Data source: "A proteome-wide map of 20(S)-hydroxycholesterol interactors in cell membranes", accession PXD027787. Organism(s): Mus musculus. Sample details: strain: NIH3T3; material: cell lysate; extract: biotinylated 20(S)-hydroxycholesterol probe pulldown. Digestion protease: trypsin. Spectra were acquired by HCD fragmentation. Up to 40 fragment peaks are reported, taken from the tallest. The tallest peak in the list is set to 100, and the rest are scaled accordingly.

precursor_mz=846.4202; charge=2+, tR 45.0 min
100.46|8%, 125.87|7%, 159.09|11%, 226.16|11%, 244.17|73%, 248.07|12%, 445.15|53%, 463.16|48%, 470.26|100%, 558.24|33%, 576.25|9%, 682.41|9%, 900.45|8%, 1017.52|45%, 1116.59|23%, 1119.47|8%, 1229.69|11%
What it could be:
1. [Carbamyl]-GM[Oxidation]NTLVGYDLVPEPK | 90%
Modifications: carbamylation on the N-terminus and oxidation on M2
Formula: C74H118N18O25S
Theoretical neutral mass: 1690.8236 Da
Matched intensity: 91%
Cleavages seen: 7 of 14
Protein: Cytochrome c oxidase subunit 5A, mitochondrial (Cox5a, P12787)
Residues: 69-83
Protein's organism: Mus musculus
Observed mass: 1690.826 Da
Residues whose order the peaks leave open: G1-M2, N3-T4, G7-D9, L10-V11, P12-E13, P14-K15
What each peak is:
244.17: y2
470.26: y4
682.41: y6
1017.52: y9
1116.59: y10
1229.69: y11
248.07: b2
463.16: b4
576.25: b5
226.16: y2-H2O
445.15: b4-H2O
558.24: b5-H2O